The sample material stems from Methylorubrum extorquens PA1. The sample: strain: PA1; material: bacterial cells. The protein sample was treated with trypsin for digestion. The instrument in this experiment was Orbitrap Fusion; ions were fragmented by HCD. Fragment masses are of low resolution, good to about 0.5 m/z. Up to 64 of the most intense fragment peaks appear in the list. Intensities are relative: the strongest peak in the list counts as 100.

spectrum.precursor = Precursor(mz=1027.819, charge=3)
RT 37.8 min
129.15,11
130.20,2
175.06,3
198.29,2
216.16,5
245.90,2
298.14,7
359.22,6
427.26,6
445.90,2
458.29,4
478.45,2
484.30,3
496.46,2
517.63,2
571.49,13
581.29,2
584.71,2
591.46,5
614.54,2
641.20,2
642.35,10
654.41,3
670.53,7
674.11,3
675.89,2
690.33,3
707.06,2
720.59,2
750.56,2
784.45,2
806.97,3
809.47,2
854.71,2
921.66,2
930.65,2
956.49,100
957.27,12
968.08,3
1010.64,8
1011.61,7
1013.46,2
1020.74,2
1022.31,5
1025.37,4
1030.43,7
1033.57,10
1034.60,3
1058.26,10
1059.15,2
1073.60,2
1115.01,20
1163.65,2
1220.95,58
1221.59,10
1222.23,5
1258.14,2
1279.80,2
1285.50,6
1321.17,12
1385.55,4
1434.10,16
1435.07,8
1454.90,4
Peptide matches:
* SKPEAEPDLGPTGPASAEGEKPGPQSGGYDR | 99%
Mods: none; Elemental formula: C130H201N37O50; Calculated monoisotopic mass: 3080.4323 Da; Explained intensity: 55%; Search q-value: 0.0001; Protein: Uncharacterized protein (BK022_25330, A0A1S1P0F8)
Peaks accounted for: 175.06 = y1, 198.29 = b2-H2O, 216.16 = b2, 484.30 = b9++, 581.29 = y11++, 642.35 = b6, 654.41 = y6, 930.65 = y19++, 956.49 = y29+++, 1033.57 = y10, 1034.60 = y10 isotope, 1058.26 = y22++, 1115.01 = y23++, 1220.95 = y25++, 1258.14 = b26++, 1434.10 = y29++